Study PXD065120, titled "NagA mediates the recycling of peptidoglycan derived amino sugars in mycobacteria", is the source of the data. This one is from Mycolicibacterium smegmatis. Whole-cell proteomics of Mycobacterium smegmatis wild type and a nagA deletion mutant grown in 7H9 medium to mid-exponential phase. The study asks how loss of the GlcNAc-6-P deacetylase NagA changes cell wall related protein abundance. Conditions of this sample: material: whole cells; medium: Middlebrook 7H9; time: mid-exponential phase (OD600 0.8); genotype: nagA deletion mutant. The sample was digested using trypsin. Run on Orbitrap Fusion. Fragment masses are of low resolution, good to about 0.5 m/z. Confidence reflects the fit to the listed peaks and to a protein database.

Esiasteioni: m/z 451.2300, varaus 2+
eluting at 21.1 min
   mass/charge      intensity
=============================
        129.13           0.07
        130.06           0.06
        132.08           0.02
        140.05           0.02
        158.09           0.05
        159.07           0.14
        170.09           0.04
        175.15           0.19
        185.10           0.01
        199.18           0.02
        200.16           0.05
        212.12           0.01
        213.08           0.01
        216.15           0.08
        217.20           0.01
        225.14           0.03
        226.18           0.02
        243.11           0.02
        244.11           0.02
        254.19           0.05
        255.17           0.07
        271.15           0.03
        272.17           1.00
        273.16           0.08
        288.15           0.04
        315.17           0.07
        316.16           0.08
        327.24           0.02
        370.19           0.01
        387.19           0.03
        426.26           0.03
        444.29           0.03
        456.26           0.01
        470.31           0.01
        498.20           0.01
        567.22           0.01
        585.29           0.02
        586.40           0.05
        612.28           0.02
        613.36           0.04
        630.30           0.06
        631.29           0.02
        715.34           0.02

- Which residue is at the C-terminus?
  Residue: arginine (R).

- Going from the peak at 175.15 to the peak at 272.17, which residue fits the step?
  The step is 97.02; proline (P) has residue mass 97.05 and matches it.

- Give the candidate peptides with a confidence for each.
  #1 WEAKDPR - confident, 99%

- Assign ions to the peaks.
  158.09 [y1-17], 175.15 [y1], 254.19 [y2-18], 255.17 [y2-17], 272.17 [y2], 288.15 [a2], 316.16 [b2], 586.40 [y5], 612.28 [b5-18], 613.36 [b5-17], 630.30 [b5], 631.29 [b5 isotope]

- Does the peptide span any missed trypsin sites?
  The count is 1, after K4.

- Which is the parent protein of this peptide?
  Short chain dehydrogenase (MSMEG_3619, A0QYD4), residues 82 to 88.